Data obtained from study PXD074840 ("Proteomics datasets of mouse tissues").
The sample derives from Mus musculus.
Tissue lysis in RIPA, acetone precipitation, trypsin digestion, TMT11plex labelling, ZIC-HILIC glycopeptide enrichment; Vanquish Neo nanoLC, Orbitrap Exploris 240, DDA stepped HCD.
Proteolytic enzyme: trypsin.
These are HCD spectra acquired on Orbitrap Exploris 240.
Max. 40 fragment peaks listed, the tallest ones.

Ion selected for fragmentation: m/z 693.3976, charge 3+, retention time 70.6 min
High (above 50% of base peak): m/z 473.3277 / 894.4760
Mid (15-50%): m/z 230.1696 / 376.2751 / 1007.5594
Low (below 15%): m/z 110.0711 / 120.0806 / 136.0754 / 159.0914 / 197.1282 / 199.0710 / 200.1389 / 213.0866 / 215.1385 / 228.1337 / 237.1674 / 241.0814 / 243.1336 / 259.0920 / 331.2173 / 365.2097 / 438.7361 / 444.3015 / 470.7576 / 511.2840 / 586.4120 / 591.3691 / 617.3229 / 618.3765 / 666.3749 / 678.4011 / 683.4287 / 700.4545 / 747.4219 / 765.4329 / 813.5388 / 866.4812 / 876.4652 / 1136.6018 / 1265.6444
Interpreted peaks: y1 (376.28), y2 (473.33), y2++ (237.17), y3 (586.41), y4 (700.45), y5 (813.54), b1 (331.22), b2 (444.30), b3 (591.37), b4 (678.40), b5 (765.43), b6 (894.48), b7 (1007.56), b8 (1136.60), b9 (1265.64), y4-NH3 (683.43), b5-H2O (747.42), b6-H2O (876.47), a6 (866.48), internal LN-CO (200.14), internal Q[+0.9840]I-CO (215.14), internal LN (228.13), internal EE-H2O (241.08), internal Q[+0.9840]I (243.13), internal EE (259.09), imm F (120.08), whole tag (230.17)
Assignment: [+229.1629]-TLFSSQ[+0.9840]IEELNLPK[+229.1629] (secure, 99%)
Modifications: a TMT 6/10/11-plex tag on the N-terminus, deamidation on Q6 and a TMT 6/10/11-plex tag on K14
Monoisotopic mass: 2077.1713 Da
Mass error: -0.1 ppm
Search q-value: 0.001
Taxon: Mus musculus
Neutral mass: 2077.171 Da
Order not shown by the fragments: none